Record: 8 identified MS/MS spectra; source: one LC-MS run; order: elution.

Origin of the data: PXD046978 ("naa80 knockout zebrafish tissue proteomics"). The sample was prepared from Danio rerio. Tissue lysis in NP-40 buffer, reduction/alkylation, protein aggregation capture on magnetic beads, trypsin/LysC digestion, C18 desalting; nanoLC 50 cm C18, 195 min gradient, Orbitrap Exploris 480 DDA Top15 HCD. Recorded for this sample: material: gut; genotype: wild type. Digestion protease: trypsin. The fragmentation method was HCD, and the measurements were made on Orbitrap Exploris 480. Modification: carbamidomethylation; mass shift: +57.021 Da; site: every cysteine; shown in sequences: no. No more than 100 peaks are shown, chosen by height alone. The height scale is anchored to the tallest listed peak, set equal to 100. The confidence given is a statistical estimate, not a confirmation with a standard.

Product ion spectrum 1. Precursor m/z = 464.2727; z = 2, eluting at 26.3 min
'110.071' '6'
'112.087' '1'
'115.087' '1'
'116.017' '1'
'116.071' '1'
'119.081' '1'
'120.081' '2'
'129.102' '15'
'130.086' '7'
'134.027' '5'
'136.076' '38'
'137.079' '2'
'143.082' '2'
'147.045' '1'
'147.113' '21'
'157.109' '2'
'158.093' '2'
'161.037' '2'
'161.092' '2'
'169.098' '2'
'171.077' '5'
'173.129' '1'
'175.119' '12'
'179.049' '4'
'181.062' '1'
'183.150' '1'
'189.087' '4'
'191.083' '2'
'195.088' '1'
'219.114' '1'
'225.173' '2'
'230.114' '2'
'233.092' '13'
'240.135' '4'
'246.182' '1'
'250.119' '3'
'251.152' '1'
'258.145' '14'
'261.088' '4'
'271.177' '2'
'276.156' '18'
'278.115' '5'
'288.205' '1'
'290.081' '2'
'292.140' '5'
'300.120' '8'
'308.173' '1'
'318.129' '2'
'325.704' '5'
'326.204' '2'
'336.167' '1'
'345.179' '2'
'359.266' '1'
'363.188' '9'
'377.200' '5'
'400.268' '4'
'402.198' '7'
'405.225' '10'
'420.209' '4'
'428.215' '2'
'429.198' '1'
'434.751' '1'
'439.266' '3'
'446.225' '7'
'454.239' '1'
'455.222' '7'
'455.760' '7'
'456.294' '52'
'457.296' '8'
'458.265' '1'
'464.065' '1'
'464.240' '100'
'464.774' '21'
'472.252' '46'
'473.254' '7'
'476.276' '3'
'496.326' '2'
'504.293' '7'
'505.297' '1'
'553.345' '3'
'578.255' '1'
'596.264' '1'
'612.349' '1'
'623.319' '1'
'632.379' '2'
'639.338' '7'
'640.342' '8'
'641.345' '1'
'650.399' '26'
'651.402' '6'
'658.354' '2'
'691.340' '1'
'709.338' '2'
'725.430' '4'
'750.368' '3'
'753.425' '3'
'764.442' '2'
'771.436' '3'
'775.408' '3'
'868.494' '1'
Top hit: RLSDPAIR
Estimated confidence: 98%
Competing matches: none in contention
Modifications: none; Formula: C39H70N14O12; Theoretical neutral mass: 926.5298 Da; Matched intensity: 28%; Bond coverage: 5 of 7; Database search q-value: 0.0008; Organism: Danio rerio
Ion assignments: 456.294 y4, 472.252 b4, 175.119 y1, 457.296 y4 M+1, 300.120 int(SDP), 640.342 b6, 473.254 b4 M+1, 455.760 p-NH3(2+), 455.222 b4-NH3, 725.430 a7, 753.425 b7, 439.266 y4-NH3, 771.436 y7, 271.177 y2-NH3, 157.109 y1-H2O, 658.354 y6, 158.093 y1-NH3, 612.349 a6, 641.345 b6 M+1, 112.087 imm R-NH3, 454.239 b4-H2O, 288.205 y2, 623.319 b6-NH3

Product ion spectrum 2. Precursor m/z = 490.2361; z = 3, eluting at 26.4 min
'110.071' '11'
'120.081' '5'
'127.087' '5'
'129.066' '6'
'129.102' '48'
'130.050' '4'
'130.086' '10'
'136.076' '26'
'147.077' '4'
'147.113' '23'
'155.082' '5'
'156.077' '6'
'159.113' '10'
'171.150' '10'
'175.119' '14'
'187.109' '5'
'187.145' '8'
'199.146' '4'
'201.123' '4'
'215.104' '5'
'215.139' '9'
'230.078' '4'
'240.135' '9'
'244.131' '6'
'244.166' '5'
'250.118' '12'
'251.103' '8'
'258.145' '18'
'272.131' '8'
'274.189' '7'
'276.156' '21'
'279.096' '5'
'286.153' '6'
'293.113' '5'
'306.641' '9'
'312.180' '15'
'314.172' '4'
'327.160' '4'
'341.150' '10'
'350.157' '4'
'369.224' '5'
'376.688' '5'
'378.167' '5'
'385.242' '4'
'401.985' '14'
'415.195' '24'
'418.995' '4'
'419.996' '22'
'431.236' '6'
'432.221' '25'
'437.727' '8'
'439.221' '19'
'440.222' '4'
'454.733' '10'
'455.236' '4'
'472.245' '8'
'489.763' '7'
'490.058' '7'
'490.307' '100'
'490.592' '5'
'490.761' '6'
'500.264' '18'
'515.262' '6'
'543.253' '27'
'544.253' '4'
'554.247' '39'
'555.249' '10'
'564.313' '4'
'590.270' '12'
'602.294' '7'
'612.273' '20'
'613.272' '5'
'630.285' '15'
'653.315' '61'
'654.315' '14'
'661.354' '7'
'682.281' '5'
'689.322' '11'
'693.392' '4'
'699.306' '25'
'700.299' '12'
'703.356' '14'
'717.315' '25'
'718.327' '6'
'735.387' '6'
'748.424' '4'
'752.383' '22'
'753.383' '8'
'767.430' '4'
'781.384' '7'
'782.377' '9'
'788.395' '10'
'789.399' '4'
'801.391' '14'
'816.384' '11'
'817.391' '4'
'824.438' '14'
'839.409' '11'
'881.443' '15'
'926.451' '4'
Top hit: REEQSSVVDYEK
Estimated confidence: 99%
Competing matches: none in contention
Modifications: none; Formula: C61H97N17O25; Theoretical neutral mass: 1467.6842 Da; Matched intensity: 54%; Bond coverage: 10 of 11; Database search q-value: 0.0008; Organism: Danio rerio
Ion assignments: 653.315 y5, 129.102 y1-H2O, 554.247 y4, 543.253 b4, 136.076 imm Y, 699.306 b6-H2O, 717.315 b6, 415.195 b3, 147.113 y1, 752.383 y6, 276.156 y2, 612.273 b5-H2O, 439.221 y3, 258.145 y2-H2O, 630.285 b5, 654.315 y5 M+1, 700.299 b6-NH3, 816.384 b7, 689.322 a6, 839.409 y7, 171.150 int(VV-CO), 130.086 y1-NH3, 555.249 y4 M+1, 788.395 a7, 159.113 int(SV-CO), 306.641 b5-H2O(2+), 251.103 int(DY-CO), 272.131 b4(2+), 753.383 y6 M+1, 602.294 a5, 286.153 b2, 613.272 b5-H2O M+1, 215.104 int(VD), 279.096 int(DY), 293.113 int(YE), 187.109 int(SV), 378.167 int(VDY), 544.253 b4 M+1, 440.222 y3 M+1, 327.160 y5(2+), 789.399 a7 M+1, 350.157 b6-H2O(2+), 314.172 int(VVD), 817.391 b7 M+1, 926.451 y8, 199.146 int(VV)

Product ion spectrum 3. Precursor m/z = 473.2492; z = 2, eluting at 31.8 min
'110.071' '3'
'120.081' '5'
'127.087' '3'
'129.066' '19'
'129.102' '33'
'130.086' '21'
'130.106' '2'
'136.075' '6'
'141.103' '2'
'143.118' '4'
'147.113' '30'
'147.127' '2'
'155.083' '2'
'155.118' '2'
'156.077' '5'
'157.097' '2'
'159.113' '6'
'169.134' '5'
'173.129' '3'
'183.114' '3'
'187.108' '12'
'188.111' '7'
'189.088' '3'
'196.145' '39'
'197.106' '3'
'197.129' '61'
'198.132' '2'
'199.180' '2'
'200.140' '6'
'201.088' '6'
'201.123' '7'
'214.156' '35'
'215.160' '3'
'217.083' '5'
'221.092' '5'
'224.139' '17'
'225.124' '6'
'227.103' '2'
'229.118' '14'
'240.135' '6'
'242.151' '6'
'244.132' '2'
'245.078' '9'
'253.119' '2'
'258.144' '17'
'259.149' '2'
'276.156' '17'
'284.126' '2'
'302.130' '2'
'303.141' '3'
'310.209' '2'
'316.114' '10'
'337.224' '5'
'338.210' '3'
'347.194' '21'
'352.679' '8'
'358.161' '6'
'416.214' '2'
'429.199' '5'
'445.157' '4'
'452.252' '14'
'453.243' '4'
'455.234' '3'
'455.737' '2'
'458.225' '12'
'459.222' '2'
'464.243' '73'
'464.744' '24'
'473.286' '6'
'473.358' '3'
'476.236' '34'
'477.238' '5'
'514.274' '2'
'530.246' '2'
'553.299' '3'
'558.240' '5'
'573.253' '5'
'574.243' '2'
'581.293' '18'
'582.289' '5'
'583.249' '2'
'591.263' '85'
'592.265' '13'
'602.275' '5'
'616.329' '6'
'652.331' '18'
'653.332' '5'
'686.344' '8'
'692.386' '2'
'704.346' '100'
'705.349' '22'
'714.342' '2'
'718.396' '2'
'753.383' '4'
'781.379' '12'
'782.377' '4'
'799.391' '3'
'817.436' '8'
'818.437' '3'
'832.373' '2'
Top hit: QILDEAEK
Estimated confidence: 99%
Competing matches: none in contention
Modifications: none; Formula: C40H68N10O16; Theoretical neutral mass: 944.4815 Da; Matched intensity: 71%; Bond coverage: 7 of 7; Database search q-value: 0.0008; Organism: Danio rerio
Ion assignments: 704.346 y6, 591.263 y5, 464.243 p-H2O(2+), 214.156 a2, 476.236 y4, 129.102 y1-H2O, 147.113 y1, 464.744 p-H2O(2+) M+1, 705.349 y6 M+1, 130.086 y1-NH3, 347.194 y3, 581.293 b5-H2O, 652.331 b6-H2O, 276.156 y2, 258.144 y2-H2O, 224.139 b2-H2O, 229.118 int(LD), 452.252 b4-H2O, 592.265 y5 M+1, 458.225 y4-H2O, 781.379 b7-H2O, 316.114 int(DEA), 245.078 int(DE), 352.679 y6(2+), 817.436 y7, 201.123 int(LD-CO), 358.161 int(LDE), 201.088 int(EA), 242.151 b2, 225.124 b2-NH3, 337.224 b3-H2O, 477.238 y4 M+1, 217.083 int(DE-CO), 653.332 b6-H2O M+1, 429.199 int(LDEA), 573.253 y5-H2O, 445.157 int(DEAE), 782.377 b7-H2O M+1, 215.160 a2 M+1, 338.210 b3-NH3, 799.391 b7, 818.437 y7 M+1, 259.149 y2-H2O M+1, 130.106 y1-H2O M+1

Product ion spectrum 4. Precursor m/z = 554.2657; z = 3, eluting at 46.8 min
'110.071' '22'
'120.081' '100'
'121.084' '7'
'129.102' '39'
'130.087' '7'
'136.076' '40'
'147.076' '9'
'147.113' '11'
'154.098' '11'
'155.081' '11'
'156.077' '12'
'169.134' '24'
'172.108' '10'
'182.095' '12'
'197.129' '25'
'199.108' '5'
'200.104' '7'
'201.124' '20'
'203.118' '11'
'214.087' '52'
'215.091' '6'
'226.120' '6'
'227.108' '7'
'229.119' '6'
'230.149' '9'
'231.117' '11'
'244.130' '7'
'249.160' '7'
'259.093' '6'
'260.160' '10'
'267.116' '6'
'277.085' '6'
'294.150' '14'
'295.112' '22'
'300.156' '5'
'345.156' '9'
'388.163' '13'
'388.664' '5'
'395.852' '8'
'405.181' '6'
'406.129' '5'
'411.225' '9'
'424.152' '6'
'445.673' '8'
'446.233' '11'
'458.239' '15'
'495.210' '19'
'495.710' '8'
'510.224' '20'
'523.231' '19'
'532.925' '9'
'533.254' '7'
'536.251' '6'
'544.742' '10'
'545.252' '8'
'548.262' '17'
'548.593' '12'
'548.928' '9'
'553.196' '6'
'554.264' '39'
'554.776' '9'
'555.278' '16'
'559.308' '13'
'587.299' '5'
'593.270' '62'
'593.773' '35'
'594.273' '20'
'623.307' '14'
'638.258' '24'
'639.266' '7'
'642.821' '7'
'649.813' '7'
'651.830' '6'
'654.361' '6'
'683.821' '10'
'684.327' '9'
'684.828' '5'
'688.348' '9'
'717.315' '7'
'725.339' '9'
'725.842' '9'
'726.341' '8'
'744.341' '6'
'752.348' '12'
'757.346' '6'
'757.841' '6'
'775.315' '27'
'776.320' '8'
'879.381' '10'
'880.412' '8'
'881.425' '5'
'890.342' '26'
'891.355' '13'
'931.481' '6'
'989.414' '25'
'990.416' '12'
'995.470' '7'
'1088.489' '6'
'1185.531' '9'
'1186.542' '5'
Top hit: QAYLPVVDHDTCSR
Estimated confidence: 99%
Competing matches: none in contention
Modifications: only the fixed ones; Formula: C70H109N21O24S; Theoretical neutral mass: 1659.7675 Da; Matched intensity: 42%; Bond coverage: 9 of 13; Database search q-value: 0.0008; Organism: Danio rerio
Ion assignments: 593.270 y10(2+), 136.076 imm Y, 554.264 p(3+), 593.773 y10(2+) M+1, 775.315 y6, 890.342 y7, 989.414 y8, 638.258 y5, 110.071 imm H, 594.273 y10(2+) M+2, 495.210 y8(2+), 523.231 y4, 548.262 p-H2O(3+), 458.239 b4-H2O, 388.163 y6(2+), 548.593 p-H2O(3+) M+1, 990.416 y8 M+1, 182.095 b2-H2O, 544.742 y9(2+), 172.108 a2, 345.156 b3-H2O, 548.928 p-H2O(3+) M+2, 1185.531 y10, 411.225 int(PVVD), 445.673 y7(2+), 495.710 y8(2+) M+1, 776.320 y6 M+1, 649.813 y11(2+), 200.104 b2, 639.266 y5 M+1, 1088.489 y9, 654.361 b6-H2O, 388.664 y6(2+) M+1, 1186.542 y10 M+1

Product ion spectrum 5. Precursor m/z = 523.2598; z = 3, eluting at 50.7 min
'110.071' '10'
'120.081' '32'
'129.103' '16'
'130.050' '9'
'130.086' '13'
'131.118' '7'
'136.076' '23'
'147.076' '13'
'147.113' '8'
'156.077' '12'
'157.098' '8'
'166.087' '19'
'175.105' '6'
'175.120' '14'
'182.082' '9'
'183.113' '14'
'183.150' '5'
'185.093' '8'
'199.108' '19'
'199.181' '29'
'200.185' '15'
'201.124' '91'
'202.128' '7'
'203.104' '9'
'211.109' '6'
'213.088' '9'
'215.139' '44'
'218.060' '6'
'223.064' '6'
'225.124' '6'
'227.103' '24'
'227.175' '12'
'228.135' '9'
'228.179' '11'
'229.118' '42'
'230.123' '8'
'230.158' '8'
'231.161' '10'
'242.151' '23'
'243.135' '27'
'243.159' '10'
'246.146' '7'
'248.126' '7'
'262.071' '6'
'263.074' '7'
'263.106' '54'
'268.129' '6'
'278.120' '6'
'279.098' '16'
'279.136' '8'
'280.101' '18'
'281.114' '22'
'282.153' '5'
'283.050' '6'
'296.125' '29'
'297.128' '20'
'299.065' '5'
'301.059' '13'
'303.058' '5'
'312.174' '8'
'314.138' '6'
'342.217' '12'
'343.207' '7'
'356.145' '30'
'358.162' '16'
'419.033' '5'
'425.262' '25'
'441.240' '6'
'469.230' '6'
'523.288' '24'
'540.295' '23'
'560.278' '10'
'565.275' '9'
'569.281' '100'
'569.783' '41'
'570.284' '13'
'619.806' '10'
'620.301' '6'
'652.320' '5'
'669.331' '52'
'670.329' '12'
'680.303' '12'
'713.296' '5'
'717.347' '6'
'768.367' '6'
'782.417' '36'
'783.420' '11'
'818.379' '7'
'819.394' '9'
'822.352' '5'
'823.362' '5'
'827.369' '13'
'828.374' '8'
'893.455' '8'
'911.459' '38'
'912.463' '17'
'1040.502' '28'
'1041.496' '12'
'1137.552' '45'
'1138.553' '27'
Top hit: VETTPEEIEDLHR
Estimated confidence: 99%
Competing matches: none in contention
Modifications: none; Formula: C66H106N18O26; Theoretical neutral mass: 1566.7526 Da; Matched intensity: 46%; Bond coverage: 11 of 12; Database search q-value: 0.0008; Organism: Danio rerio
Ion assignments: 569.281 y9(2+), 201.124 a2, 669.331 y5, 1137.552 y9, 229.118 b2, 569.783 y9(2+) M+1, 911.459 y7, 782.417 y6, 356.145 int(PEE), 1040.502 y8, 1138.553 y9 M+1, 425.262 y3, 540.295 y4, 912.463 y7 M+1, 358.162 int(IED), 175.120 y1, 570.284 y9(2+) M+2, 670.329 y5 M+1, 783.420 y6 M+1, 560.278 y9-H2O(2+), 110.071 imm H, 619.806 y10(2+), 893.455 y7-H2O, 230.123 b2 M+1, 312.174 y2, 202.128 a2 M+1, 211.109 b2-H2O, 469.230 int(PEEI), 713.296 int(PEEIED)

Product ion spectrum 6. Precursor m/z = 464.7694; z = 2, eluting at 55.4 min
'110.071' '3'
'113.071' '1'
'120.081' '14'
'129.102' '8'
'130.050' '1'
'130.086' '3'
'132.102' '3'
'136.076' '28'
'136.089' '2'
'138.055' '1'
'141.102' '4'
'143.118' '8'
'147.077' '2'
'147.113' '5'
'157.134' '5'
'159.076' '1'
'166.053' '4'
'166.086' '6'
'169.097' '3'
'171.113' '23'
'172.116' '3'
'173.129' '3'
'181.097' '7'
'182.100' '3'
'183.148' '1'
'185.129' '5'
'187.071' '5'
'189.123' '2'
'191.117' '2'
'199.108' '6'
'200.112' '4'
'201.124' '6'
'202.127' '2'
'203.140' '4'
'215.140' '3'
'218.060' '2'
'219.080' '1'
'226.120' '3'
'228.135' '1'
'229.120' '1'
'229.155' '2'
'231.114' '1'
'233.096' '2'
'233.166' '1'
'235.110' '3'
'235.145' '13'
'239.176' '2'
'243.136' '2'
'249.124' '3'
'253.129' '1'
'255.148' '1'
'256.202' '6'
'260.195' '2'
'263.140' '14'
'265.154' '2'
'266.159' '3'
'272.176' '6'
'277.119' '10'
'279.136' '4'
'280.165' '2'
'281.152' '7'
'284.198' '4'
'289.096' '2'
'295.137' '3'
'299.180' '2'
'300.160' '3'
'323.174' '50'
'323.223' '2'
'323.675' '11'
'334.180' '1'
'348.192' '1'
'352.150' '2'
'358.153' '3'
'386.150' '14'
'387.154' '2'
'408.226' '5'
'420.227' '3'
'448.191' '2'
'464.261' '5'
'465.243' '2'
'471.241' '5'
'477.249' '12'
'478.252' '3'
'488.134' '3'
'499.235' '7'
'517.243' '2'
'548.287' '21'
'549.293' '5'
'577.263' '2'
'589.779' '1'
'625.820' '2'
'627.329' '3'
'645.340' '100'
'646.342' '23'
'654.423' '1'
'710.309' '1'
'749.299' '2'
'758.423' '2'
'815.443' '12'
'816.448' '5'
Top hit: LGLPAGCIK
Estimated confidence: 99%
Competing matches: none in contention
Modifications: only the fixed ones; Formula: C41H73N11O11S; Theoretical neutral mass: 927.5212 Da; Matched intensity: 57%; Bond coverage: 8 of 8; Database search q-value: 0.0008; Organism: Danio rerio
Ion assignments: 645.340 y6, 323.174 y6(2+), 171.113 b2, 646.342 y6 M+1, 548.287 y5, 386.150 int(PAGC), 477.249 y4, 815.443 y8, 323.675 y6(2+) M+1, 143.118 a2, 129.102 y1-H2O, 499.235 int(PAGCI), 256.202 a3, 147.113 y1, 549.293 y5 M+1, 408.226 y8(2+), 816.448 y8 M+1, 284.198 b3, 141.102 int(PA-CO), 169.097 int(PA), 130.086 y1-NH3, 420.227 y3, 172.116 b2 M+1, 226.120 int(PAG), 478.252 y4 M+1, 758.423 y7, 387.154 int(PAGC) M+1, 218.060 int(GC), 289.096 int(AGC), 260.195 y2

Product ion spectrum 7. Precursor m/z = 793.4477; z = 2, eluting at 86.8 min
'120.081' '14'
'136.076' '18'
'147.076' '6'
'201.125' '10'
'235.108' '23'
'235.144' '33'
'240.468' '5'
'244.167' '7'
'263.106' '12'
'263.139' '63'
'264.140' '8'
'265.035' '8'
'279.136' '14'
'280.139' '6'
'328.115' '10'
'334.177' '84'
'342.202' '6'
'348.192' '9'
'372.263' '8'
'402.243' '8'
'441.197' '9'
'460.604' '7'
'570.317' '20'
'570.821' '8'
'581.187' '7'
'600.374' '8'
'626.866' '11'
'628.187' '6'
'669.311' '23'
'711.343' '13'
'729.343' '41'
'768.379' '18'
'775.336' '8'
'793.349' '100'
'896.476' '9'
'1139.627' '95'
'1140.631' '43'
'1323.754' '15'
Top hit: VYALPDDLVEVKPK
Estimated confidence: 90%
Competing matches: none in contention
Modifications: none; Formula: C74H120N16O22; Theoretical neutral mass: 1584.8763 Da; Matched intensity: 63%; Bond coverage: 6 of 13; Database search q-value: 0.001; Organism: Danio rerio
Ion assignments: 1139.627 y10, 334.177 b3, 263.139 b2, 1140.631 y10 M+1, 235.144 a2, 669.311 int(PDDLVE), 235.108 int(YA), 570.317 y10(2+), 136.076 imm Y, 1323.754 y12, 626.866 y11(2+), 328.115 int(PDD), 441.197 int(LPDD), 348.192 int(YAL), 372.263 y3, 600.374 y5, 570.821 y10(2+) M+1, 264.140 b2 M+1, 244.167 y2, 342.202 int(LVE)

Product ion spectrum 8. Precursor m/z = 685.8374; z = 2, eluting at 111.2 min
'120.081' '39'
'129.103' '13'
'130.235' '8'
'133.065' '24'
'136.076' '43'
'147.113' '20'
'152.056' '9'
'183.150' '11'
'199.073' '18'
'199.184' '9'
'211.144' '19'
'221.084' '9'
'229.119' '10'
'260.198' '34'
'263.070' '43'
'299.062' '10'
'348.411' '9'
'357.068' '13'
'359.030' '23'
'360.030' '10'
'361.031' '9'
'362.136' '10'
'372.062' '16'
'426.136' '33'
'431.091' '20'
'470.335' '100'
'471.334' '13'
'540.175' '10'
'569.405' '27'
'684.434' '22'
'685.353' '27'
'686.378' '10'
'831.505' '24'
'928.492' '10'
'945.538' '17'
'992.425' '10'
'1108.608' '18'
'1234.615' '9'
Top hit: M[Oxidation]DYNFDVPIIK
Estimated confidence: 99%
Competing matches: none in contention
Modifications: oxidation on M1; Formula: C63H95N13O19S; Theoretical neutral mass: 1369.6588 Da; Matched intensity: 65%; Bond coverage: 7 of 10; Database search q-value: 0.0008; Organism: Danio rerio
Ion assignments: 470.335 y4, 136.076 imm Y, 263.070 b2, 120.081 imm F, 260.198 y2, 426.136 b3, 569.405 y5, 831.505 y7, 147.113 y1, 211.144 int(PI), 199.073 b2-CH4SO, 1108.608 y9, 945.538 y8, 129.103 y1-H2O, 471.334 y4 M+1, 183.150 int(PI-CO), 362.136 b3-CH4SO, 540.175 b4